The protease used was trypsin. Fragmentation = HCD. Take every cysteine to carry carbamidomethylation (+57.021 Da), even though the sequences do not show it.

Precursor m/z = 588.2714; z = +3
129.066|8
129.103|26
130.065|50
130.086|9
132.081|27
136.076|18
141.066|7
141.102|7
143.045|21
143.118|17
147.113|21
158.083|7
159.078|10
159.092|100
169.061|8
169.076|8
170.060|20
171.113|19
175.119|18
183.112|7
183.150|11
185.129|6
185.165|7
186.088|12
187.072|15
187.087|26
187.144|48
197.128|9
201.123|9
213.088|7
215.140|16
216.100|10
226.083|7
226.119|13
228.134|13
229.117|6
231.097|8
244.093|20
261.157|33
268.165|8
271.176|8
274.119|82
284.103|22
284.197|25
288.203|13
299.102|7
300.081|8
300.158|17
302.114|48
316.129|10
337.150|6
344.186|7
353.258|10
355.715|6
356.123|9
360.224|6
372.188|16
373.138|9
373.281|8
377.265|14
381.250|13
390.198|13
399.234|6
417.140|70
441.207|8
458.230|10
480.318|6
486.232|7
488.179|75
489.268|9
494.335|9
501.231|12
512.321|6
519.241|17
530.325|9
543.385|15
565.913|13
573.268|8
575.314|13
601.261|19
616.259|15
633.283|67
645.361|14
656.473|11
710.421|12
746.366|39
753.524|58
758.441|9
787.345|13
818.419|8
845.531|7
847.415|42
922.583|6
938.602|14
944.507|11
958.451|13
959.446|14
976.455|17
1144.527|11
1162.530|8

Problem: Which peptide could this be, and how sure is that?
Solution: DWDAIWETLNEENK
ID confidence: 99%

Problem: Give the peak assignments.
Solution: 159.092 (W immonium), 274.119 (a2+), 488.179 (b4+), 417.140 (b3+), 633.283 (y5+), 302.114 (b2+), 187.144 (internal TL-CO), 847.415 (y7+), 746.366 (y6+), 261.157 (y2+), 187.087 (y3-NH3++), 129.103 (y1-H2O+), 284.103 (b2-H2O+), 147.113 (y1+), 244.093 (internal NE), 601.261 (b5+), 519.241 (y4+), 300.158 (internal DAI), 976.455 (y8+), 215.140 (internal TL), 372.188 (y3-H2O+), 187.072 (internal DA), 616.259 (y5-NH3+), 958.451 (y8-H2O+), 228.134 (internal LN), 390.198 (y3+), 787.345 (b6+), 501.231 (y4-H2O+), 1144.527 (y9-H2O+), 316.129 (internal WE), 159.078 (internal DA-CO), 216.100 (internal NE-CO), 197.128 (internal TL-H2O), 373.138 (internal NEE), 130.086 (y1-NH3+), 1162.530 (y9+), 231.097 (internal ET), 573.268 (a5+), 226.083 (internal NE-H2O), 213.088 (internal ET-H2O), 486.232 (internal WDAI), 185.129 (internal AI)
Likely co-fragmented peptide: VALLGAAGGIGQPLGLLLK, charge 3, m/z 587.71; its peaks: 171.113 (b2+), 284.197 (b3+), 373.281 (y3+), 543.385 (y5+), 656.473 (y6+), 710.421 (b9+), 753.524 (y7+), 938.602 (y9+)